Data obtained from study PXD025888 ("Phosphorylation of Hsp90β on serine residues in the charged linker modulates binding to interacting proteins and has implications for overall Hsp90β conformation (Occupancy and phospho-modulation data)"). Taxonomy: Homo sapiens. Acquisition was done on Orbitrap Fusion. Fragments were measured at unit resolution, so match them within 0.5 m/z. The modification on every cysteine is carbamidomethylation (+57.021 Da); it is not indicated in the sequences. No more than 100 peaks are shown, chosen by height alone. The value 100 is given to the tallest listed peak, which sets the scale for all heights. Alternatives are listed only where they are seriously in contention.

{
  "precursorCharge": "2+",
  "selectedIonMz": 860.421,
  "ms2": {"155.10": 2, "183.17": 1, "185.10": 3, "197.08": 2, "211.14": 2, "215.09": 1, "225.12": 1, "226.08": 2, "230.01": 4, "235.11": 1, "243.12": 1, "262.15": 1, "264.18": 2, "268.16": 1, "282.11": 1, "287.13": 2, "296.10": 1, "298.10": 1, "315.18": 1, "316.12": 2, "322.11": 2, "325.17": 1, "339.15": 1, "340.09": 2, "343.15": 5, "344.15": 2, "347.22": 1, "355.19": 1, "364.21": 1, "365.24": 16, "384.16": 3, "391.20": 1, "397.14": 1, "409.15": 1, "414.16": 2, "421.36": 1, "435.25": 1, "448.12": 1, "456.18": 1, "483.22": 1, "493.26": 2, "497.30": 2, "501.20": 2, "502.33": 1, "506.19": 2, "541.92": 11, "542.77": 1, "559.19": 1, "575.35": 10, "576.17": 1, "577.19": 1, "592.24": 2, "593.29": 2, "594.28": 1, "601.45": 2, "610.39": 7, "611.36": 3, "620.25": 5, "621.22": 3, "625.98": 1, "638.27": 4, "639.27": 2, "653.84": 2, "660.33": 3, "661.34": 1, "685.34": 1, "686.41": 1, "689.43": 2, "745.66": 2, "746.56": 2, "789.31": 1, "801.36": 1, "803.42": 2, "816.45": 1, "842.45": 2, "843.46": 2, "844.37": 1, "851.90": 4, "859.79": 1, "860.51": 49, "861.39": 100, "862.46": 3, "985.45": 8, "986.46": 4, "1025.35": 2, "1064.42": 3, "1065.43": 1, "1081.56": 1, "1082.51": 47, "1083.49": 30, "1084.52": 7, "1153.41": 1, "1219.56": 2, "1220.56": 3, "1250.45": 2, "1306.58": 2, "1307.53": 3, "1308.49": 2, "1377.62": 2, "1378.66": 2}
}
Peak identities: 185.10 = y1, 282.11 = y2, 660.33 = y6, 789.31 = y7, 985.45 = y9, 1082.51 = y10, 541.92 = y10²⁺, 1219.56 = y11, 1306.58 = y12, 1377.62 = y13, 230.01 = b2, 343.15 = b3, 414.16 = b4, 501.20 = b5, 638.27 = b6, 264.18 = y2-H2O, 1064.42 = y10-H2O, 325.17 = b3-H2O, 397.14 = b4-NH3, 483.22 = b5-H2O, 620.25 = b6-H2O, 315.18 = a3, 639.27 = b6 isotope, 661.34 = y6 isotope, 986.46 = y9 isotope, 1065.43 = y10-H2O isotope, 1083.49 = y10 isotope, 1378.66 = y13 isotope
Top candidate: NDIASHPPVEGSYAPR[Label:13C(6)15N(4)]
Confidence: very strong
PTMs: a heavy SILAC label on R16
Formula: C68[13C]6H112N18[15N]4O25
Monoisotopic mass: 1718.8252 Da
Protein match: Staphylococcal nuclease domain-containing protein 1 (SND1, Q7KZF4)
Organism: Homo sapiens
Residues the ladder does not order: N1-D2, P8-V9, G11-A14